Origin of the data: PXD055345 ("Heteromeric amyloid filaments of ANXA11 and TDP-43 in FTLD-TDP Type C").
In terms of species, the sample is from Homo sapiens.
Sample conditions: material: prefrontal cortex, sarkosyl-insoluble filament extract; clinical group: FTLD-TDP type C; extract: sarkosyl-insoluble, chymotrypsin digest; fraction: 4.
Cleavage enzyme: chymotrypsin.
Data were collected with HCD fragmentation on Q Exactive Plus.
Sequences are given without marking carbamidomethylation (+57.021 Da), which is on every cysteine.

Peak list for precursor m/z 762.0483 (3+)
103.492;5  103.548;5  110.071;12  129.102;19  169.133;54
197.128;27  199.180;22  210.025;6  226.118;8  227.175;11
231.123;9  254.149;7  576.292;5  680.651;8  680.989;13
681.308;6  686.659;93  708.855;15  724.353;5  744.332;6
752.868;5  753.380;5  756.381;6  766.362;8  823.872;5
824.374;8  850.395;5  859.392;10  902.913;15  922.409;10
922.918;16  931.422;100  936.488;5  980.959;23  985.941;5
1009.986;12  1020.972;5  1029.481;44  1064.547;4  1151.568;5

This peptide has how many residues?
Length: 21 residues.

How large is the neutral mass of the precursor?
2283.123 Da. Working: subtract the proton mass 1.00728 from the m/z, then multiply by 3.

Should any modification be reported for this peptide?
Nope.

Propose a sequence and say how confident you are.
LLPVGSADDGAHSQNEKLNRY (prob. 99%)

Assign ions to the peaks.
931.42  y17^2+
686.66  y19^3+
169.13  int(PV-CO)
1029.48  y19^2+
197.13  int(PV)
980.96  y18^2+
199.18  a2
922.92  y17-NH3^2+
708.86  y12^2+
902.91  y16^2+
110.07  immonium H
227.18  b2
859.39  y15^2+
922.41  y17-H2O^2+
824.37  y14^2+ 13C
766.36  y13^2+
254.15  int(PVG)
756.38  p-NH3^3+
576.29  y9^2+
850.40  y15-H2O^2+
1151.57  y9
1020.97  y19-NH3^2+
724.35  y20^3+
936.49  y7
823.87  y14^2+
1064.55  y8